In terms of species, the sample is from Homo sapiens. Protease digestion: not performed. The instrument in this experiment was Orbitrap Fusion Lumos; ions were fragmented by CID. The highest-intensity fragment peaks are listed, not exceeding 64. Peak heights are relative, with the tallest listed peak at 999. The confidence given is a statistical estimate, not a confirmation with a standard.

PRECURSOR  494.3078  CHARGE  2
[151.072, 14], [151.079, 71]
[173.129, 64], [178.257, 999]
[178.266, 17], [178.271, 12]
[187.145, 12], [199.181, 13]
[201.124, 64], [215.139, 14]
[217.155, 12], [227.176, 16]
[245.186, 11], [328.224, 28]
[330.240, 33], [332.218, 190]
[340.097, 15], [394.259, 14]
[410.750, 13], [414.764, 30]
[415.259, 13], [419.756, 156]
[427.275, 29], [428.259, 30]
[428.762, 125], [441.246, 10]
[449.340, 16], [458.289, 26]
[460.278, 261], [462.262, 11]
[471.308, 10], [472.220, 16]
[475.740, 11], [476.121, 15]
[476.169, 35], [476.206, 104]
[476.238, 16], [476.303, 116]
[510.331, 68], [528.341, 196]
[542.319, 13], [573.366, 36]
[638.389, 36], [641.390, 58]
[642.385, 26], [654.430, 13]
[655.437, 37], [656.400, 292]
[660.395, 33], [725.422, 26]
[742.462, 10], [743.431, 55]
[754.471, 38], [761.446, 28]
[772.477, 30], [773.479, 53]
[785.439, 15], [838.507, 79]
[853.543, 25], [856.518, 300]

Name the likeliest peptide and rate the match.
ILTSIQSLL (confidence 99%)

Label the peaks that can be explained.
173.129 int(SI-CO), 187.145 int(LT-CO), 199.181 a2, 201.124 int(SI), 215.139 int(LT), 227.176 b2, 245.186 y2, 328.224 b3, 332.218 y3, 415.259 b4, 460.278 y4, 510.331 b5-H2O, 528.341 b5, 573.366 y5, 638.389 b6-H2O, 642.385 y6-H2O, 656.400 b6, 660.395 y6, 725.422 b7-H2O, 743.431 b7, 761.446 y7, 838.507 b8-H2O, 856.518 b8

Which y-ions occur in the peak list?
y2, y3, y4, y5, y6 and y7.